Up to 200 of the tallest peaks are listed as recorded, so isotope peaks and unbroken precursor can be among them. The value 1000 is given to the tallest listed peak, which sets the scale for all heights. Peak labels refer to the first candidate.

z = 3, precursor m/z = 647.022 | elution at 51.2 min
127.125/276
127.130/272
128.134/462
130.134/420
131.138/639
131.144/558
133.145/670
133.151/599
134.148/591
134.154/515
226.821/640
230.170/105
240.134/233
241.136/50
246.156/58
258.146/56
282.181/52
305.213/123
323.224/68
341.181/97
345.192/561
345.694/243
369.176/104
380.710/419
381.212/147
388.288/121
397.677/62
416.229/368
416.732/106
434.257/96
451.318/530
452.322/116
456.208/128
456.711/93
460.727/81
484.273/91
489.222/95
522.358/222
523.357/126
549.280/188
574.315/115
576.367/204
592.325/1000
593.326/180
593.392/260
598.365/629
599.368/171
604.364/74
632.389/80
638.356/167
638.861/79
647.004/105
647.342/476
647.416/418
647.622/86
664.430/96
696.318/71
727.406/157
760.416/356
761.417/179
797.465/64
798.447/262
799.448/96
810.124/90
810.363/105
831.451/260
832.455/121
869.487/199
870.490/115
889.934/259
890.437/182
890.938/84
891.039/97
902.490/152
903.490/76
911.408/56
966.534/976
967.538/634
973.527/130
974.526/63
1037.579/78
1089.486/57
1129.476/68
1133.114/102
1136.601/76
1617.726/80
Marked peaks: {"127.125": "reporter", "127.130": "reporter", "128.134": "reporter", "130.134": "reporter", "131.138": "reporter", "131.144": "reporter", "133.145": "reporter", "133.151": "reporter", "134.148": "reporter", "134.154": "reporter", "240.134": "int. APA", "241.136": "int. APA 13C", "246.156": "y2", "282.181": "int. PAL", "305.213": "whole tag", "369.176": "int. PAAQ[Deamidated]", "434.257": "b1", "574.315": "b3-18", "592.325": "b3", "593.326": "b3 13C", "598.365": "y6", "599.368": "y6 13C", "727.406": "y7", "760.416": "b5", "761.417": "b5 13C", "798.447": "y8", "799.448": "y8 13C", "831.451": "b6", "832.455": "b6 13C", "869.487": "y9", "870.490": "y9 13C", "902.490": "b7", "903.490": "b7 13C", "966.534": "y10", "967.538": "y10 13C", "973.527": "b8", "974.526": "b8 13C", "1037.579": "y11"}
Match: [TMTpro]-ESAPAAAAPAAQ[Deamidated]PALAAR
Assignment confidence: 99%
Mods: a TMTpro tag on the N-terminus and deamidation on Q12 | Calculated monoisotopic mass: 1938.0495 Da | Explained intensity: 59% | Order taken from the database: S2-A3, P4-A5, P13-A16, A17-R18

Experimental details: The protein sample was treated with trypsin for digestion. Instrument used: Orbitrap Fusion Lumos.